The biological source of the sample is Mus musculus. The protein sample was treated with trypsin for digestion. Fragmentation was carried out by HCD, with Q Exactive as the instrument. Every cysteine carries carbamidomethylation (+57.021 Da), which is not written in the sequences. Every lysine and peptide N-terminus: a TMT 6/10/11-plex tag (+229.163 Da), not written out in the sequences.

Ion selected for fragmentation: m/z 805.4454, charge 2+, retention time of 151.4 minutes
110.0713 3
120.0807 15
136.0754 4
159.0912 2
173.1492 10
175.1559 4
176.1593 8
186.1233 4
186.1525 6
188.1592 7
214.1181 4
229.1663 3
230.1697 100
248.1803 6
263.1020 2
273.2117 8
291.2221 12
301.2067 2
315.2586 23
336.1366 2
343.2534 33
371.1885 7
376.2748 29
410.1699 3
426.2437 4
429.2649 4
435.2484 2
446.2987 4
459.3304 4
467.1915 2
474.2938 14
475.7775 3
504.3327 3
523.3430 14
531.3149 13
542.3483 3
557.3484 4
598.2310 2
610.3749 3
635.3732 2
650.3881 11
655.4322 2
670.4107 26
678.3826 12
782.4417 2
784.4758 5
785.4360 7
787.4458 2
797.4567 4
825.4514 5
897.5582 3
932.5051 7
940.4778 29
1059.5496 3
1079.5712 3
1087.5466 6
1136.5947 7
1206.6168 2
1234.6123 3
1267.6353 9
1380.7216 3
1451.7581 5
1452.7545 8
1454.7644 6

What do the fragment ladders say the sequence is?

Precursor m/z 805.4454 at 2+ works out to 1608.876 Da neutral mass.

y fragments, read from the C-terminus, starting with one water and one proton (19.018):
y1 376.2748: +357.2570 = K(+229.16)
y2 523.3430: +147.0682 = F
y3 670.4107: +147.0677 = F
y4 785.4360: +115.0253 = D
y5 932.5051: +147.0691 = F
y6 1079.5712: +147.0661 = F
y7 1136.5947: +57.0235 = G
y8 1267.6353: +131.0406 = M
Last y -> MH+ (whole peptide): 342.25 = L/I with the terminal +229.16

Here is the b series, read from the N-terminus and starting from a proton (1.007):
b1 343.2534: +342.2461 = L/I with the terminal +229.16
b2 474.2938: +131.0404 = M
b3 531.3149: +57.0211 = G
b4 678.3826: +147.0677 = F
b5 825.4514: +147.0688 = F
b6 940.4778: +115.0264 = D
b7 1087.5466: +147.0688 = F
b8 1234.6123: +147.0657 = F
Gap from the last b ion to MH+ - H2O: 357.26 = K(+229.16)

Peptide match LMGFFDFFK; calc. mass 1608.878 Da. The ladders do not distinguish L from I.

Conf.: very high, 99%
Fragment matches: imm F = 120.0807 | whole tag = 230.1697 | int FD = 263.1020 | a1 = 315.2586 | int MGF = 336.1366 | b1 = 343.2534 | y1 = 376.2748 | int FFD = 410.1699 | a2 = 446.2987 | int GFFD = 467.1915 | b2 = 474.2938 | y2 = 523.3430 | b3 = 531.3149 | a4 = 650.3881 | y3 = 670.4107 | b4 = 678.3826 | y4 = 785.4360 | a5 = 797.4567 | b5 = 825.4514 | y5 = 932.5051 | b6 = 940.4778 | a7 = 1059.5496 | y6 = 1079.5712 | b7 = 1087.5466 | y7 = 1136.5947 | a8 = 1206.6168 | b8 = 1234.6123 | y8 = 1267.6353